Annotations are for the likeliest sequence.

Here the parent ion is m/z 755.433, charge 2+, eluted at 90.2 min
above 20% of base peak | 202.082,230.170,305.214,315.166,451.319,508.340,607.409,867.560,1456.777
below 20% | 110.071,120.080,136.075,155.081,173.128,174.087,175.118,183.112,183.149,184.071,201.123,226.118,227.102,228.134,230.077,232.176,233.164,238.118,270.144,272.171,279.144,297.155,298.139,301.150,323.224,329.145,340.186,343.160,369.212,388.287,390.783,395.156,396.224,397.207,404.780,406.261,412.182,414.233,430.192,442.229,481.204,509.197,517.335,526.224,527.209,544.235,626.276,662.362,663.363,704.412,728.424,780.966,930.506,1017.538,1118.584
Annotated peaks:
imm. F	120.080
int(SL-CO)	173.128
a2	174.087
int(SL-H2O)	183.112
b2-H2O	184.071
int(SL)	201.123
b2	202.082
int(LGG)	228.134
int(GGD)	230.077
b3-H2O	297.155
b3-NH3	298.139
whole tag	305.214
b3	315.166
int(GGDV)	329.145
int(LGGD)	343.160
b5-NH3	412.182
y1	451.319
y2	508.340
b6-H2O	526.224
b6-NH3	527.209
b6	544.235
y3	607.409
b7-NH3	626.276
y5	867.560
Shortlist:
1. NSLGGDVLFVGK[+304.2071] (prob. 99%)
Modifications: a TMTpro tag on K12 | Theoretical neutral mass: 1508.8523 Da | Backbone bonds with an ion: 7 of 11 | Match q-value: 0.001 | Source protein: 5'-3' exoribonuclease 2 (Xrn2, Q9DBR1) | Species: Mus musculus | Precursor neutral mass: 1508.851 Da

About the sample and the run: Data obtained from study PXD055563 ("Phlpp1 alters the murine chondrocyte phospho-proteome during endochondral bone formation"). The biological material was derived from Mus musculus. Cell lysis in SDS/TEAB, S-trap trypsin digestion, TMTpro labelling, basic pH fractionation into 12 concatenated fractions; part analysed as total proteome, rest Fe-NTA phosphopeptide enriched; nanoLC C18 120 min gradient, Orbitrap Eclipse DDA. Experimental condition: material: chondrocytes; extract: total protein (unenriched); fraction: 03. Proteolysis was carried out with trypsin.